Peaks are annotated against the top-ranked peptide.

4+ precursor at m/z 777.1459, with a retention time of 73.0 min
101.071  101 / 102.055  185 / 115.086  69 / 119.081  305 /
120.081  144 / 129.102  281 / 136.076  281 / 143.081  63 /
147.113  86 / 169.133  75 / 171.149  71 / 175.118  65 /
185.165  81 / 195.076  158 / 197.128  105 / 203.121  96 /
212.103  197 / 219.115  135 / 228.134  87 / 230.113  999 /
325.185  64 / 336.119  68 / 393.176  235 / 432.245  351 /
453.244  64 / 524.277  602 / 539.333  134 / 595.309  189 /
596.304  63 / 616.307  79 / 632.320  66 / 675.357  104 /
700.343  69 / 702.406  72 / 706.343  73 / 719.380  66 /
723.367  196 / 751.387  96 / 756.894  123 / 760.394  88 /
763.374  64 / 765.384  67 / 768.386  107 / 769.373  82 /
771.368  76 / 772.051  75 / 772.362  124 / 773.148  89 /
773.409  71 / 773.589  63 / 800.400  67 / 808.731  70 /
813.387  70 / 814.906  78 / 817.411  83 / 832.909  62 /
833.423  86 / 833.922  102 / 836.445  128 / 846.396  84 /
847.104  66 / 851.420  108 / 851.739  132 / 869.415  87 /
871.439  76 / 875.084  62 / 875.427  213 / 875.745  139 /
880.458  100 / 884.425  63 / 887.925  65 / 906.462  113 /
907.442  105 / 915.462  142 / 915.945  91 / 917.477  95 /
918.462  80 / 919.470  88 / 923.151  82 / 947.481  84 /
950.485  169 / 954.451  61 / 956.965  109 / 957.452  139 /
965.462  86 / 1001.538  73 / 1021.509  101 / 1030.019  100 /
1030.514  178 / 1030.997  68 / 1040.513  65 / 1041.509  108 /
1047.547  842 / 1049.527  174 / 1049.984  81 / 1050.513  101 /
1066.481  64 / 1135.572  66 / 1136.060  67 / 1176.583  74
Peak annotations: [(101.071, "imm(Q)"), (102.055, "imm(E)"), (120.081, "imm(F)"), (129.102, "y(1)-H2O"), (136.076, "imm(Y)"), (147.113, "y(1)"), (169.133, "internal PV-CO"), (197.128, "internal PV"), (212.103, "b(2)-H2O"), (228.134, "internal NI"), (230.113, "b(2)"), (325.185, "internal PNI"), (393.176, "b(3)"), (432.245, "y(4)"), (453.244, "internal PNIQ"), (524.277, "y(9)++"), (595.309, "y(5)"), (616.307, "internal PNIQY"), (706.343, "y(6)-NH3"), (723.367, "y(6)"), (814.906, "b(15)++"), (836.445, "y(7)"), (950.485, "y(8)"), (1001.538, "y(18)-H2O++"), (1030.019, "b(19)++"), (1030.514, "y(9)-NH3"), (1047.547, "y(9)"), (1176.583, "y(10)")]
Proposed sequence: TQYPLSGSHDKFAPVLSTEPNIQYPSTK
ID confidence: 90%
Chemical formula: C140H213N35O45; Calculated monoisotopic mass: 3104.5455 Da; Error: +2.9 ppm; Bonds covered: 11 of 27; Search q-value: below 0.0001; Observed mass: 3104.554 Da; Stretches of unproven order: T1-Q2, P4-V15, L16-T18, P25-T27

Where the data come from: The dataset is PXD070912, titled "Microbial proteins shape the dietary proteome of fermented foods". Sample details: material: tempeh; extract: SDS lysate, S-Trap tryptic peptides. Enzyme: trypsin. Fragmentation by HCD; spectra measured on Orbitrap Exploris 480.